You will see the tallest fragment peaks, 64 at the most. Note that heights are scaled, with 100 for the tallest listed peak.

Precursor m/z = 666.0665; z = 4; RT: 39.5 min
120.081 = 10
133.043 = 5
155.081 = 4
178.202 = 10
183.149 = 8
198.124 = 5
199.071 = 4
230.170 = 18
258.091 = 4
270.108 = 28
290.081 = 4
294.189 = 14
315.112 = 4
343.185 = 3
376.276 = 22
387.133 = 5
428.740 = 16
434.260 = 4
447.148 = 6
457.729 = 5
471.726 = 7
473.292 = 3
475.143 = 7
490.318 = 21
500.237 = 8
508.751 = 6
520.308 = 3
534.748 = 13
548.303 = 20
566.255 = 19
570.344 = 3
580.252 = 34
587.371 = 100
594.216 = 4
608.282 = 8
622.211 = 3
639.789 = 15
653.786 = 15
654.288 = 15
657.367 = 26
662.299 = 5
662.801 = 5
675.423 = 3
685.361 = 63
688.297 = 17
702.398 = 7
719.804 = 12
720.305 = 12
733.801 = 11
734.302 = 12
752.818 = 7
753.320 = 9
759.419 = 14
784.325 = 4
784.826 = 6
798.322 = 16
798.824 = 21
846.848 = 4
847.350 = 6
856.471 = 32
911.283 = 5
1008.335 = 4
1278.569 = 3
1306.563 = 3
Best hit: [TMT6plex]-GFNHPC[Carbamidomethyl]GC[Carbamidomethyl]FC[Carbamidomethyl]EPLPGDPNK[TMT6plex] (prob. 0.99)
PTMs: a TMT 6/10/11-plex tag on the N-terminus, carbamidomethylation on C6, carbamidomethylation on C8, carbamidomethylation on C10 and a TMT 6/10/11-plex tag on K19 | Molecular formula: C110[13C]8H175N29[15N]2O33S3 | Calculated monoisotopic mass: 2660.2340 Da | Precursor error: +1.1 ppm | Cleavages seen: 16 of 18 | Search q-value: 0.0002 | Protein: StAR-related lipid transfer protein 5 (Stard5, Q9EPQ7) | Position in protein: 151-169 | Organism: Mus musculus | Precursor neutral mass: 2660.237 Da | Stretches of unproven order: G1-F2, P5-C6
Ions assigned:
ion	m/z
y1	376.276
y2	490.318
y3	587.371
y3++	294.189
y4	702.398
y5	759.419
y6	856.471
y6++	428.740
b2	434.260
b3	548.303
b4	685.361
b4++	343.185
b6++	471.726
b7++	500.237
b8++	580.252
b9	1306.563
b9++	653.786
b10++	733.801
b11++	798.322
b12++	846.848
y2-NH3	473.292
y3-NH3	570.344
a3	520.308
a4	657.367
a9	1278.569
internal-PG	155.081
internal-PC[Carbamidomethyl]	258.091
internal-PGD	270.108
internal-C[Carbamidomethyl]E	290.081
internal-PC[Carbamidomethyl]G	315.112
internal-C[Carbamidomethyl]EP	387.133
internal-PC[Carbamidomethyl]GC[Carbamidomethyl]	475.143
internal-PC[Carbamidomethyl]GC[Carbamidomethyl]F	622.211
immonium F	120.081
immonium C(cam)	133.043
tag ion	230.170
b9++ M+1	654.288
b10++ M+1	734.302
b11++ M+1	798.824
b12++ M+1	847.350

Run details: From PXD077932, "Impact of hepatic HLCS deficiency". Sampled organism(s): Mus musculus. The proteins had been digested by trypsin. The spectra come from Orbitrap Fusion Lumos, and fragmentation was by HCD.